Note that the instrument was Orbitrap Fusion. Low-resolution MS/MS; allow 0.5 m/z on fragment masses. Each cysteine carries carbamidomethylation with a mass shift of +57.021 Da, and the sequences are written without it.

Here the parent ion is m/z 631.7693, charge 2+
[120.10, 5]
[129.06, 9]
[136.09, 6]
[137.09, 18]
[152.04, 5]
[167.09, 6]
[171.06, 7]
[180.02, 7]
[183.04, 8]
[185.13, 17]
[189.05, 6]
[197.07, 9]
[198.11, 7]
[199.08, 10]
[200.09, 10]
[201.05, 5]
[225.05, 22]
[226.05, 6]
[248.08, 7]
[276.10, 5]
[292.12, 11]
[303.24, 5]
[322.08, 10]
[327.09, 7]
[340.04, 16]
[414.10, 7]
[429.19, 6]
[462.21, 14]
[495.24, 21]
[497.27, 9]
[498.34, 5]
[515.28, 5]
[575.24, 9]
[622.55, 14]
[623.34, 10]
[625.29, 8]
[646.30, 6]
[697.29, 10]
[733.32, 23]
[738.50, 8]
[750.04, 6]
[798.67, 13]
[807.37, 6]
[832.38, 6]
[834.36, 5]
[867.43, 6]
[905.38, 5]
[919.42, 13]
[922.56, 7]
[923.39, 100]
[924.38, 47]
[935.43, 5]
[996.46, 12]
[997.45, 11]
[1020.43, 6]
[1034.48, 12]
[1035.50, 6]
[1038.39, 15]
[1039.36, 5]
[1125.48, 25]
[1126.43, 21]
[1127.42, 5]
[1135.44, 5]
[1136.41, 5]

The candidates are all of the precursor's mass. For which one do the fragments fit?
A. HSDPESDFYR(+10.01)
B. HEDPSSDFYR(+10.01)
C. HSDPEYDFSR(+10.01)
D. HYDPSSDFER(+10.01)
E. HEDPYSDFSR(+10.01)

A: HSDPESDFYR(+10.01).

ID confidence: very strong
Matched peaks:
923.39 y7+
924.38 y7+ M+1
1125.48 y9+
225.05 b2+
495.24 y3+
1126.43 y9+ M+1
185.13 y1+
340.04 b3+
1038.39 y8+
622.55 p-H2O++
462.21 y7++
697.29 y5+
322.08 b3-H2O+
197.07 a2+
167.09 y1-H2O+
136.09 imm Y
1020.43 y8-H2O+
120.10 imm F
905.38 y7-H2O+
1039.36 y8+ M+1